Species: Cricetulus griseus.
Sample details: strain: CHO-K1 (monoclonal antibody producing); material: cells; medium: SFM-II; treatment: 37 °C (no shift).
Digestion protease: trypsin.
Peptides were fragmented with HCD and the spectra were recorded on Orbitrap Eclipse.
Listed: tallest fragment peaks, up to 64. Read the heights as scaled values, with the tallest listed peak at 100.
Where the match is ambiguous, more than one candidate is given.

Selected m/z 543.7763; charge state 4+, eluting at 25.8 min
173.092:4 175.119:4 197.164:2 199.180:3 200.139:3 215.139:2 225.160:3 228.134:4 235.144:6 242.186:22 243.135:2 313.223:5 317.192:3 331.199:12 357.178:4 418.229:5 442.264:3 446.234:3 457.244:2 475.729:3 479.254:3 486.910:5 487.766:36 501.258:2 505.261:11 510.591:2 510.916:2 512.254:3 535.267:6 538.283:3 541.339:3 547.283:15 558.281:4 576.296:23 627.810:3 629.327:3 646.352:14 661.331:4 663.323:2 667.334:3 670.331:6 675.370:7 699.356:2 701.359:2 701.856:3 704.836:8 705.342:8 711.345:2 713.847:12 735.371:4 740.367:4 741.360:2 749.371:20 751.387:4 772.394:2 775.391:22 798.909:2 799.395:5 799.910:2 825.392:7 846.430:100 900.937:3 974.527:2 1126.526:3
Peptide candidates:
- TAAKGEAAAERPGESAVASSPSK (confident, 99%)
Elemental formula: C89H150N28O35
Monoisotopic mass: 2171.0818 Da
Matched intensity: 32%
Backbone bonds with an ion: 12 of 22
Protein match: Myristoylated alanine-rich C-kinase substrate (Marcks, A0A3L7I4Q7)
Neutral mass: 2171.076 Da
Residues whose order the peaks leave open: T1-A2, A3-K4, G5-E6, E10-E14, P21-K23
Peak identities:
y6 576.296
b16^2 749.371
b15^2 713.847
y3 331.199
y5 505.261
b15-NH3^2 705.342
b15-H2O^2 704.836
y7 675.370
b14^2 670.331
y4 418.229
y17-NH3^2 799.395
b2 173.092
b16-H2O^2 740.367
b6 558.281
b14-H2O^2 661.331
b7 629.327
y14^2+i 701.856
y19^2 900.937
y21^3 667.334
y14^2 701.359
y16^2 772.394
y11-H2O^2 501.258
b17^2 798.909
Probably co-isolated: LKAEVTEAAR (2+, m/z 544.31): y1 175.119, b2 242.186, b3 313.223, y3 317.192, b4 442.264, y4 446.234, y5 547.283, y6 646.352, y7 775.391, y8 846.430, y9 974.527